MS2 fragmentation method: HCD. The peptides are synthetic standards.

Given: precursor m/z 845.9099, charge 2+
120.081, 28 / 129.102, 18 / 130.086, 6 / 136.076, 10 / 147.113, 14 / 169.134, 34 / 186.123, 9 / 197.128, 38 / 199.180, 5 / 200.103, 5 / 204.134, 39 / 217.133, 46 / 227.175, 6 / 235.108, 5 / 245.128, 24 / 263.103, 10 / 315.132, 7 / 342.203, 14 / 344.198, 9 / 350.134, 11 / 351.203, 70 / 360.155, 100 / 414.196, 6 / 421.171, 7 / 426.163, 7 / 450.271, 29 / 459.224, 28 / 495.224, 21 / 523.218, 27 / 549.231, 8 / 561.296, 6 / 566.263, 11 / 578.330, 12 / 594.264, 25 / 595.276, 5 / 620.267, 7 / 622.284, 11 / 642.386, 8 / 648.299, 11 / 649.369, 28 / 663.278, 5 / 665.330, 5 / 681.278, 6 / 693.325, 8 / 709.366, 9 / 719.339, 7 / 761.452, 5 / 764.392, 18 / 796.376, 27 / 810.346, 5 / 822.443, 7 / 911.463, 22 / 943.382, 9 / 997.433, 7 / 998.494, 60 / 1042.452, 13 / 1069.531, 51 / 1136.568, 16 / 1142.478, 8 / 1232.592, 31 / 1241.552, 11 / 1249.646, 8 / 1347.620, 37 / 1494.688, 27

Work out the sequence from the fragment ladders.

For the precursor at m/z 845.9099 in charge state 2+, the neutral mass is 1689.805 Da.

y ladder, read from the C-terminal end, beginning with water plus a proton (19.018):
y1 147.113: +128.095 = K
y2 204.134: +57.021 = G
y3 351.203: +147.069 = F
y4 450.271: +99.068 = V
y5 578.330: +128.059 = Q
y6 649.369: +71.039 = A
y7 764.392: +115.023 = D
y8 911.463: +147.071 = F
y9 998.494: +87.031 = S
y10 1069.531: +71.037 = A
y11 1232.592: +163.061 = Y
y12 1347.620: +115.028 = D
y13 1494.688: +147.068 = F
Taking the last y ion from MH+ leaves 196.12 = possibly P + V (order not shown)

b series | from N-terminus | start H+ (1.007):
b2 197.128: +196.121 = possibly P + V (order not shown)
b3 344.198: +147.070 = F
b4 459.224: +115.026 = D
b5 622.284: +163.060 = Y
b6 693.325: +71.041 = A
b? 1042.452: +349.127 = possibly W + Y (order not shown)
b? 1241.552: +199.100 = possibly A + Q (order not shown)

Reading, N- to C-terminus: {196.121}FDYASFDAQVFGK (unresolved stretches are given as masses).

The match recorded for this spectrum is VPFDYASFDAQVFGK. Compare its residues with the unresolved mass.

196.121 Da is VP, whose residues add up to 196.121.
Peptide mass: 1689.804 Da (calculated).

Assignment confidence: 99%
Assigned peaks: {"immonium F": 120.08, "y1-H2O": 129.10, "y1-NH3": 130.09, "immonium Y": 136.08, "y1": 147.11, "a2": 169.13, "y2-H2O": 186.12, "b2": 197.13, "int(AQ)": 200.10, "y2": 204.13, "int(PF-CO)": 217.13, "int(YA)": 235.11, "int(PF)": 245.13, "int(FD)": 263.10, "int(DAQ)": 315.13, "b3": 344.20, "int(DYA)": 350.13, "y3": 351.20, "int(PFD)": 360.16, "int(DAQV)": 414.20, "int(ASFD)": 421.17, "int(FDY)": 426.16, "y4": 450.27, "b4": 459.22, "int(PFDY)": 523.22, "y5": 578.33, "b5": 622.28, "y6": 649.37, "a6": 665.33, "b6": 693.33, "y7": 764.39, "y14^2": 796.38, "y8": 911.46, "y9": 998.49, "b9": 1042.45, "y10": 1069.53, "y11": 1232.59, "b11": 1241.55, "y12": 1347.62, "y13": 1494.69}